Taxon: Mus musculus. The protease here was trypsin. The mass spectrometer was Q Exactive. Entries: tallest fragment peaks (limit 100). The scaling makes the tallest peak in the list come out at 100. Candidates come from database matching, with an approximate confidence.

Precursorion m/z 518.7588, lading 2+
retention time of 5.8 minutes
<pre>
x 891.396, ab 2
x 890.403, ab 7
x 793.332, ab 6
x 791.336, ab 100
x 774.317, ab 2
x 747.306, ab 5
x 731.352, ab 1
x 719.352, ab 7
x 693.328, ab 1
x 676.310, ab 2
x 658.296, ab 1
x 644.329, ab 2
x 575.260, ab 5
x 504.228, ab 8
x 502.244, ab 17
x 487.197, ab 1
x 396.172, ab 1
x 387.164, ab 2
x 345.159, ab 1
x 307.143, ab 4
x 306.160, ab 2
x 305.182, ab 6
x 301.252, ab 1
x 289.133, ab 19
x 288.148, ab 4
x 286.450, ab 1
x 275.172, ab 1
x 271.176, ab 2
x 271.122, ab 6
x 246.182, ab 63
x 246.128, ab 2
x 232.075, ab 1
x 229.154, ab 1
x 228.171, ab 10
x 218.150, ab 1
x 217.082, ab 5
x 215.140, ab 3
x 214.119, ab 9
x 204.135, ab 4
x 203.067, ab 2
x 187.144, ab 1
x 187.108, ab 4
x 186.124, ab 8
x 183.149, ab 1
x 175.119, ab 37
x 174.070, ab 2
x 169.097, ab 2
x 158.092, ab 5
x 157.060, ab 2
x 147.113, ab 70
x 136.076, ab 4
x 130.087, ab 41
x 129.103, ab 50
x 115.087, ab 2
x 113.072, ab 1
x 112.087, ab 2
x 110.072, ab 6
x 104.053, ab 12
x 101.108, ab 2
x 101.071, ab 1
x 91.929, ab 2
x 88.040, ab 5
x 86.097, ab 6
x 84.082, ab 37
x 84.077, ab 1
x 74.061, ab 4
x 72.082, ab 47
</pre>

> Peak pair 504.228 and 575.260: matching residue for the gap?
The spacing comes out at 71.032. That corresponds to alanine (A), residue mass 71.037.

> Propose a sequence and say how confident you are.
MRSEATDVK (99%)

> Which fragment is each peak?
72.082 immonium V
74.061 immonium T
84.082 immonium K-17
88.040 immonium D
101.108 immonium K
104.053 immonium M
112.087 immonium R-17
129.103 y1-18
130.087 y1-17
147.113 y1
217.082 int(SE)
228.171 y2-18
229.154 y2-17
246.182 y2
271.122 b2-17
288.148 b2
387.164 b7-18^2
396.172 b7^2
487.197 b4-17
504.228 b4
575.260 b5
644.329 y6-18
658.296 b6-18
676.310 b6
731.352 y7-18
774.317 b7-17
791.336 b7
890.403 b8

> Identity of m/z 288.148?
The ion observed at m/z 288.148 is b2. It represents the first 2 residues (MR), charge 1+.

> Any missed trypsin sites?
1, after R2.

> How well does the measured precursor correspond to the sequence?
Theoretical m/z = 518.7582, thus error = +1.1 ppm.